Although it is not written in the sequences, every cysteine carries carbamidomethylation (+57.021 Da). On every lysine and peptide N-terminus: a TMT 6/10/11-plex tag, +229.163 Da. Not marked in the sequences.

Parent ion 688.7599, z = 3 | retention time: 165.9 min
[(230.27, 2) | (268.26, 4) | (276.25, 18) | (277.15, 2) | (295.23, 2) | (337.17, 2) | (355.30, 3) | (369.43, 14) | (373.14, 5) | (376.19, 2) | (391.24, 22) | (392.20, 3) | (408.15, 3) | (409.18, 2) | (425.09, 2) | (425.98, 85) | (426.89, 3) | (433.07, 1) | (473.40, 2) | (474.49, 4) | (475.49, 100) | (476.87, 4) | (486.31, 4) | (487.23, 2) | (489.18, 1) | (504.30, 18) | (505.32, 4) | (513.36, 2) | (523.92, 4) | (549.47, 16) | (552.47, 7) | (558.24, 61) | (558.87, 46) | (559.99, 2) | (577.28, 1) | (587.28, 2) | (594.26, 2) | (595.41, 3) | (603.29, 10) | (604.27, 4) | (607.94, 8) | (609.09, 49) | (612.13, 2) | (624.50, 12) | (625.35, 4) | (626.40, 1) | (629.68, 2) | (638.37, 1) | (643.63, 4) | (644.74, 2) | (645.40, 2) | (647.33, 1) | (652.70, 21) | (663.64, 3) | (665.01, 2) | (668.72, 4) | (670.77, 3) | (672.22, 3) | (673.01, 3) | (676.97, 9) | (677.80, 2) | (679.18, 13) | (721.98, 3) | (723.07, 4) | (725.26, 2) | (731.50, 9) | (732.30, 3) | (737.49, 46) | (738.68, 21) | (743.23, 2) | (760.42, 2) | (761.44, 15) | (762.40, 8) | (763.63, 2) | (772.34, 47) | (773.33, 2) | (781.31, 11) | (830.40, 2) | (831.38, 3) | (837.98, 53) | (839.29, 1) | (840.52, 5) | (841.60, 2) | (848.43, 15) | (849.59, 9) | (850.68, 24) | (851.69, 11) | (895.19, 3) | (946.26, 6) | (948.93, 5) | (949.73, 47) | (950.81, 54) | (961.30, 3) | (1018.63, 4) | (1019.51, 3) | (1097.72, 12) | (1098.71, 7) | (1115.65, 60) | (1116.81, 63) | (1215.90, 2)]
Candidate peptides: {"LAPIIIVPGLSASVLDTR": "99%"}
Mods: only the fixed ones
Molecular formula: C92[13C]4H167N22[15N]O26
Calculated monoisotopic mass: 2063.2557 Da
Precursor error: +1.0 ppm
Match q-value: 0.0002
From protein: Phosphatidylcholine-sterol acyltransferase (PAPYR_7697, A0ABQ8UCI0)
Residues whose order the peaks leave open: L1-I4, A12-S13, T17-R18
Identified fragments:
- 276.25: y(2)
- 369.43: b(5)^2+
- 391.24: y(3)
- 392.20: y(3) isotope
- 425.98: b(6)^2+
- 475.49: b(7)^2+
- 486.31: y(4)-18
- 504.30: y(4)
- 505.32: y(4) isotope
- 549.47: y(11)-18^2+
- 552.47: b(9)^2+
- 558.24: y(11)^2+
- 603.29: y(5)
- 604.27: y(5) isotope
- 607.94: y(12)^2+
- 609.09: b(10)^2+
- 624.50: b(4)
- 625.35: b(4) isotope
- 652.70: b(11)^2+
- 679.18: b(12)-18^2+
- 731.50: b(13)^2+
- 737.49: b(5)
- 738.68: b(5) isotope
- 761.44: y(7)
- 762.40: y(7) isotope
- 772.34: b(14)-18^2+
- 781.31: b(14)^2+
- 837.98: b(15)^2+
- 848.43: y(8)
- 849.59: y(8) isotope
- 850.68: b(6)
- 851.69: b(6) isotope
- 895.19: b(16)^2+
- 949.73: b(7)
- 1018.63: y(10)
- 1019.51: y(10) isotope
- 1115.65: y(11)

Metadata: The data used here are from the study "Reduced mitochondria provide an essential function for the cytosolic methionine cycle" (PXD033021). The sample under study is from Paratrimastix pyriformis. Sample details: material: cells; tmt channels: differential centrifugation subcellular fractions (LOPIT). The enzyme used for digestion was trypsin. Setup: Orbitrap Fusion, CID. Fragment masses are of low resolution, good to about 0.5 m/z.